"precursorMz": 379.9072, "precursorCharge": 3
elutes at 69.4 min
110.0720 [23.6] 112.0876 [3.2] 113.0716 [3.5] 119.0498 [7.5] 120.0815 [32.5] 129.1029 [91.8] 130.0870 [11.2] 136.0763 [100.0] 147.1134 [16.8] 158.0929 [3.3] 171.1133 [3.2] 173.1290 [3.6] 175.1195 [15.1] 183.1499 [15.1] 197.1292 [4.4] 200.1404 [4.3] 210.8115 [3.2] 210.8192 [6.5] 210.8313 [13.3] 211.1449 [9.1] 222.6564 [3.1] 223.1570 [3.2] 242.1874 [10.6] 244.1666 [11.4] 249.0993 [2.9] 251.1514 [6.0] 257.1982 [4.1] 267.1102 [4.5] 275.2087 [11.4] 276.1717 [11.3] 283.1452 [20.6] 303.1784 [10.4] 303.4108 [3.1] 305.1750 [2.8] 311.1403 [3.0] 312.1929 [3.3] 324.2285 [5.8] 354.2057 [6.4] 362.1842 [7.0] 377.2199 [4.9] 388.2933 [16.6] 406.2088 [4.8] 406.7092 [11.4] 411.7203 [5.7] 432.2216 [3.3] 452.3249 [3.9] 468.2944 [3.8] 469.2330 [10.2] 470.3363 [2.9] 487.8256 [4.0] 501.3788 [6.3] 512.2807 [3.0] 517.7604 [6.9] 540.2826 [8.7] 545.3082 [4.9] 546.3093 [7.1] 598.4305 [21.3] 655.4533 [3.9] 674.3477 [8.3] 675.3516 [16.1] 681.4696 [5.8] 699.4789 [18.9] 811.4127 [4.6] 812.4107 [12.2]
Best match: YFKTPLLKK
Confidence: high
Modified residues: none; Calculated monoisotopic mass: 1136.6958 Da; Precursor mass error: +3.5 ppm; Intensity explained: 55%; Cleavages seen: 8 of 8; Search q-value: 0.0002; Protein match: Probable cytochrome P450 12a5, mitochondrial (Cyp12a5, Q9VE01); Protein's organism: Drosophila melanogaster
Peaks accounted for: 136.0763 [Imm-Y] | 129.1029 [y(1)-H2O] | 120.0815 [Imm-F] | 598.4305 [y(5)] | 283.1452 [a(2)] | 699.4789 [y(6)] | 147.1134 [y(1)] | 388.2933 [y(3)] | 275.2087 [y(2)] | 130.0870 [y(1)-NH3] | 540.2826 [b(4)] | 501.3788 [y(4)] | 681.4696 [y(6)-H2O] | 377.2199 [int FKT] | 257.1982 [y(2)-H2O] | 487.8256 [y(8)²⁺] | 452.3249 [int PLLK] | 312.1929 [int TPL] | 311.1403 [b(2)]
Probable co-eluting peptide: IPLHELEQR, 3+, precursor 378.88. Ions: 175.1195 [y(1)] | 211.1449 [b(2)] | 303.1784 [y(2)] | 324.2285 [b(3)] | 432.2216 [y(3)] | 545.3082 [y(4)] | 674.3477 [y(5)] | 811.4127 [y(6)]

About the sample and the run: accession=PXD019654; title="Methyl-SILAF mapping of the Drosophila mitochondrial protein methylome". Derived from Drosophila melanogaster. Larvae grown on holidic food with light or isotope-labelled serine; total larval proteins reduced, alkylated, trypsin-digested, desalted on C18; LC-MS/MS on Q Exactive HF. Proteolytic enzyme: trypsin. Ion dissociation was performed by HCD.